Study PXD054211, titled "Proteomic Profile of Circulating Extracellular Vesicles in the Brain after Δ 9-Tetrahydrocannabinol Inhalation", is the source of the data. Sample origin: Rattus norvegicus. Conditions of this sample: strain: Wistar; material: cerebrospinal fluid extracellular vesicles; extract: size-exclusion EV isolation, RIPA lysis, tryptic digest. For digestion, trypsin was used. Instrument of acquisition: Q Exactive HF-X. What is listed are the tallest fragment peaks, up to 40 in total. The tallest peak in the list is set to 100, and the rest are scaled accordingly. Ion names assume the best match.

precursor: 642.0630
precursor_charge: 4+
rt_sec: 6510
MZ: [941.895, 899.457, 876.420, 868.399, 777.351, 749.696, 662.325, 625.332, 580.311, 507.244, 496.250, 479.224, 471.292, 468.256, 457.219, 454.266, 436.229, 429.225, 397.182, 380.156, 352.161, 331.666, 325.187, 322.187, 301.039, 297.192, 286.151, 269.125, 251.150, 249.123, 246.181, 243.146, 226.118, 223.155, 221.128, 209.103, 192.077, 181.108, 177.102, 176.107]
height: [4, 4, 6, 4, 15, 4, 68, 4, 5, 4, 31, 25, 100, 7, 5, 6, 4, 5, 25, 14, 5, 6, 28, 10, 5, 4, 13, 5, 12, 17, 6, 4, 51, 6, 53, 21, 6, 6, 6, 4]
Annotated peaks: 322.19 is y2+, 436.23 is y3+, 662.33 is y5+, 331.67 is y5++, 777.35 is y6+, 876.42 is y7+, 507.24 is y8++, 249.12 is b2+, 457.22 is b4+, 899.46 is b8+, 221.13 is a2+, 429.23 is a4+, 352.16 is internal HVD
First choice: TFAHLSELHC(+57.02)DKLHVDPENFR (good, 90%)
PTMs: carbamidomethylation on C10 | Calculated mass: 2564.2230 Da | Error: -0.1 ppm | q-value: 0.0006 | Observed mass: 2564.223 Da